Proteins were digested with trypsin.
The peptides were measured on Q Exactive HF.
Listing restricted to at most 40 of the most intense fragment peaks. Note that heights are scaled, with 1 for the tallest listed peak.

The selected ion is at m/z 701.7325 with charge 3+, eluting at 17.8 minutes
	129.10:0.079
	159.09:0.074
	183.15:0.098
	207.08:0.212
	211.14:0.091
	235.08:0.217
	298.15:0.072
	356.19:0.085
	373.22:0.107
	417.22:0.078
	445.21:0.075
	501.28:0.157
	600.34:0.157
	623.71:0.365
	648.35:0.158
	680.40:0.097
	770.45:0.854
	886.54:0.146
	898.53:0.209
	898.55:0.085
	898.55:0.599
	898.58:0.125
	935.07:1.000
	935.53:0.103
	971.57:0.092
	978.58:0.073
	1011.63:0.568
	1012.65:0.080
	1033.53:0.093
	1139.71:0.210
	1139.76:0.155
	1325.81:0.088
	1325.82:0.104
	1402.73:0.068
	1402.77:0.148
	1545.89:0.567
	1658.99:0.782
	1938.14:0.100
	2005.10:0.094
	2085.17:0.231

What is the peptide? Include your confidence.
M[Oxidation]SPILGYWKIKGLVQPTR (secure)

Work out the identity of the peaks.
159.09 -> W immonium, 183.15 -> int(PI-CO), 207.08 -> a2, 211.14 -> int(PI), 235.08 -> b2, 356.19 -> y3-NH3, 373.22 -> y3, 417.22 -> a4, 445.21 -> b4, 501.28 -> y4, 600.34 -> y5, 623.71 -> y16+++, 680.40 -> p-CH4SO+++, 770.45 -> y7, 886.54 -> y15++, 898.55 -> y8, 935.07 -> y16++, 978.58 -> y17++, 1011.63 -> y9, 1139.71 -> y10, 1325.81 -> y11, 1545.89 -> y13, 1658.99 -> y14, 1938.14 -> y17-H2O